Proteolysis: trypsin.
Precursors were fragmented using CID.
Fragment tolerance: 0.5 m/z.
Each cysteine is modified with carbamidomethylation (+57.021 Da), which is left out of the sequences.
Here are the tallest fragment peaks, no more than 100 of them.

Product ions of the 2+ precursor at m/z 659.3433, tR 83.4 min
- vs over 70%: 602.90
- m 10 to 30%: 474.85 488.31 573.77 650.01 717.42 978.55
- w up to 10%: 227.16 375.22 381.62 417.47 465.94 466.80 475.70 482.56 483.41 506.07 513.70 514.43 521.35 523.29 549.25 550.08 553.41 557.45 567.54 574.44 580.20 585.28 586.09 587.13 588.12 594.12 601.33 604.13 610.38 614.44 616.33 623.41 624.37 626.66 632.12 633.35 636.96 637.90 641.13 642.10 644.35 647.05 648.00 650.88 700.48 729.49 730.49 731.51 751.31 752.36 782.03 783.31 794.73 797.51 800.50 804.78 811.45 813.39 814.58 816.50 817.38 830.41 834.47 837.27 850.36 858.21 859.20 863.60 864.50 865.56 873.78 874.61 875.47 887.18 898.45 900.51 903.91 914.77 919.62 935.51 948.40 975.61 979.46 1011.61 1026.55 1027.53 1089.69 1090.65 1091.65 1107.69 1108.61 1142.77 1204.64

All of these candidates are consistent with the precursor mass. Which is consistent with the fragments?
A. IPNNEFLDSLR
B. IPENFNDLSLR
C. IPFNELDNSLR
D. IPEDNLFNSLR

B; IPENFNDLSLR. Matching the b and y ions to the spectrum gives 4 for A, 10 for B, 7 for C and 6 for D.

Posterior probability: 0.99
Fragment ions:
  602.90 y10++
  488.31 y4
  978.55 y8
  717.42 y6
  864.50 y7
  1107.69 y9
  830.41 b7
  594.12 y10-H2O++
  375.22 y3
  865.56 y7 iso1
  1204.64 y10
  1108.61 y9 iso1
  813.39 b7-NH3
  979.46 y8 iso1
  601.33 b5